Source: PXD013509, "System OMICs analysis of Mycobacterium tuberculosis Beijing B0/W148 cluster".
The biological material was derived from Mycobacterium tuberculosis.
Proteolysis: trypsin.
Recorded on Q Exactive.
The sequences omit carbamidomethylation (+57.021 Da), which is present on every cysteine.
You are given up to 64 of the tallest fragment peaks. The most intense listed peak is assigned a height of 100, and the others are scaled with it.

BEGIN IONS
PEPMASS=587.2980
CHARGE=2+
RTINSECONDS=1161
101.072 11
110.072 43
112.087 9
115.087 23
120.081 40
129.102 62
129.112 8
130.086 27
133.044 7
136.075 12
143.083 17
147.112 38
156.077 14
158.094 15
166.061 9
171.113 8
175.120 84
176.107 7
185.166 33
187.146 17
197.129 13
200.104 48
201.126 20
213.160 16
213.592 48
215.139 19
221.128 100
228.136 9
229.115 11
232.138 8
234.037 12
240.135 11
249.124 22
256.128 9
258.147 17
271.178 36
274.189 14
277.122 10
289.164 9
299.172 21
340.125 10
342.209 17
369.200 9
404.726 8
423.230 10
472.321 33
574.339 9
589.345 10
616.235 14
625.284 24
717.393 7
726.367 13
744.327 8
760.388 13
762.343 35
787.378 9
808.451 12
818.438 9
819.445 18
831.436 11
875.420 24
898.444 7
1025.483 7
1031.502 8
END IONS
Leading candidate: AAGVIHSDFEK - firm, 99%
Mods: none
Chemical formula: C52H80N14O17
Calculated monoisotopic mass: 1172.5826 Da
Error: -1.0 ppm
Intensity explained: 40%
Bonds covered: 8 of 10
Residues the ladder does not order: S7-D8
Peak identities: 110.072 = imm(H), 115.087 = a2, 120.081 = imm(F), 129.102 = y1-H2O, 130.086 = y1-NH3, 143.083 = b2, 147.112 = y1, 200.104 = b3, 228.136 = int(AGV), 258.147 = y2-H2O, 271.178 = a4, 299.172 = b4, 340.125 = int(HSD), 423.230 = y3, 625.284 = y5, 744.327 = y6-H2O, 762.343 = y6, 875.420 = y7, 898.444 = b9, 1031.502 = y9